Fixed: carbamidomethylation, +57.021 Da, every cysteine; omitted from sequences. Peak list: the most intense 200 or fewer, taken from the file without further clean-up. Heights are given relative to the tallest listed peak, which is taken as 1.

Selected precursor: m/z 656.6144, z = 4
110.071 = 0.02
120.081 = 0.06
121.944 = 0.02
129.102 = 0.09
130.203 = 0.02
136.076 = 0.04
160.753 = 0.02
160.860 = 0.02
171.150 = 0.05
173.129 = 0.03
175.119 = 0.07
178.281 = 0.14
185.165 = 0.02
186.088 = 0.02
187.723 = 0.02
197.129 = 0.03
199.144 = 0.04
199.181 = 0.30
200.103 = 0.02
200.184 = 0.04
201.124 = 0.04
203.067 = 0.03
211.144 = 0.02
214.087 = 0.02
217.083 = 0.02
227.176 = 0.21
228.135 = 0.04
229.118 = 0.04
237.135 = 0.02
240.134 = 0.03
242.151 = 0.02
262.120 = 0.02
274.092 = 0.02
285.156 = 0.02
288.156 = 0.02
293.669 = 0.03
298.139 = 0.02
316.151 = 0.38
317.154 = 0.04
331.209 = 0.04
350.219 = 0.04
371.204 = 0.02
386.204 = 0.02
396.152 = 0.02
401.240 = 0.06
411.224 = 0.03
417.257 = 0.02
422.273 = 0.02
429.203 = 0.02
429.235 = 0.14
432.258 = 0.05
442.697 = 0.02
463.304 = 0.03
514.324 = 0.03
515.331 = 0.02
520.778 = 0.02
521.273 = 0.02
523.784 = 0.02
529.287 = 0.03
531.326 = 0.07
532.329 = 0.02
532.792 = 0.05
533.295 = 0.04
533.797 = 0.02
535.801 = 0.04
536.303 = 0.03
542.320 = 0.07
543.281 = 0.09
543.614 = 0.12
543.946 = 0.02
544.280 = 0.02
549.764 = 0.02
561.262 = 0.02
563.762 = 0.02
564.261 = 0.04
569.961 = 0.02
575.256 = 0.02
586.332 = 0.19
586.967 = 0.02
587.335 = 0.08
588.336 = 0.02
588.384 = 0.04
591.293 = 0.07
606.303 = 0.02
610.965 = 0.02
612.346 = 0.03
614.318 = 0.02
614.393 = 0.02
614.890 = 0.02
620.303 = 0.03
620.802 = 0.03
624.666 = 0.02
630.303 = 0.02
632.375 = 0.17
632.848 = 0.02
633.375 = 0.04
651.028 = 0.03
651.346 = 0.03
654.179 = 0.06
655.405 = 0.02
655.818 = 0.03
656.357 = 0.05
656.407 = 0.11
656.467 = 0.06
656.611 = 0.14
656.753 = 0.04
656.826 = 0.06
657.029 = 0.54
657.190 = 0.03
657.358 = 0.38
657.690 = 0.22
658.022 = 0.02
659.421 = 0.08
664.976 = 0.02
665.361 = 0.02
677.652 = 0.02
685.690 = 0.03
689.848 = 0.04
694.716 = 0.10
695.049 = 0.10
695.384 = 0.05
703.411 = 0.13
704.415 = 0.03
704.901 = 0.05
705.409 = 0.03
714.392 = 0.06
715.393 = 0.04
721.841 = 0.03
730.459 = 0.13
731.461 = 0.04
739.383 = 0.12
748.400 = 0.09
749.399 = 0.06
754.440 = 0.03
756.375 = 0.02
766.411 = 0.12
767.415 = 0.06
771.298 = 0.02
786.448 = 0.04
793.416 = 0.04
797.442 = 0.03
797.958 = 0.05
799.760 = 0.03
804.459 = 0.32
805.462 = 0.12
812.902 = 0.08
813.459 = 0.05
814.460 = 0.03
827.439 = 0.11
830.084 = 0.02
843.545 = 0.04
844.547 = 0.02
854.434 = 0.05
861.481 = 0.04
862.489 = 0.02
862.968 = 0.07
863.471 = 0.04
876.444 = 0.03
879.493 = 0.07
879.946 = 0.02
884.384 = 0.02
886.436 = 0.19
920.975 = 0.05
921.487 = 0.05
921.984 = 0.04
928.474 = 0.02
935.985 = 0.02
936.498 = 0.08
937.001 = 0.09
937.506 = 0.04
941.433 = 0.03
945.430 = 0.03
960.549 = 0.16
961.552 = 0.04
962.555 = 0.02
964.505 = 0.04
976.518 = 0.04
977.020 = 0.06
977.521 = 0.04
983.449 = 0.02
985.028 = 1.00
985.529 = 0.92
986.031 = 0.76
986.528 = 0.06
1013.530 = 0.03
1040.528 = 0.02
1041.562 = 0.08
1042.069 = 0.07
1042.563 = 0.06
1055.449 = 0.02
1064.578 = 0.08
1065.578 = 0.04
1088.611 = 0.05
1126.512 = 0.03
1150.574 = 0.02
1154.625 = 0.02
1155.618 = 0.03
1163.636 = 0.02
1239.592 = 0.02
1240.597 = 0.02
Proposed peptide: ILSDLLPFCRPGPEGQLAATALRK [high, 99%]
Modifications: only the fixed ones
Molecular formula: C117H195N33O33S
Bond coverage: 12 of 23
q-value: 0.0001
Organism: Homo sapiens
Peak identities: 120.081 is immonium F; 129.102 is y1-H2O; 199.181 is a2; 200.184 is a2+i; 227.176 is b2; 298.139 is int LSD-H2O; 316.151 is int LSD; 317.154 is int LSD+i; 401.240 is a4; 411.224 is b4-H2O; 422.273 is y8(2+); 429.235 is b4; 514.324 is a5; 515.331 is a5+i; 542.320 is b5; 561.262 is int PFCR; 588.384 is y5; 624.666 is y17(3+); 659.421 is y6; 694.716 is y19(3+); 695.049 is y19(3+)+i; 695.384 is y19(3+)+2i; 704.901 is y14(2+); 705.409 is y14(2+)+i; 730.459 is y7; 731.461 is y7+i; 799.760 is y22(3+); 843.545 is y8; 844.547 is y8+i; 862.968 is y16(2+); 863.471 is y16(2+)+i; 936.498 is y17(2+); 937.001 is y17(2+)+i; 937.506 is y17(2+)+2i; 976.518 is y18-NH3(2+); 977.020 is y18-NH3(2+)+i; 977.521 is y18-NH3(2+)+2i; 985.028 is y18(2+); 985.529 is y18(2+)+i; 986.031 is y18(2+)+2i; 986.528 is y18(2+)+3i; 1041.562 is y19(2+); 1042.069 is y19(2+)+i; 1042.563 is y19(2+)+2i; 1155.618 is y21(2+)

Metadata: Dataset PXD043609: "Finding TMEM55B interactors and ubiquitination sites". The sample comes from Homo sapiens. Experimental condition: strain: U2OS; material: cells; genotype: overexpression of TMEM55B-GFP; extract: GFP immunoprecipitation, gel bands. Protein digestion was performed with trypsin. MS/MS on Orbitrap Fusion Lumos, fragmentation by HCD.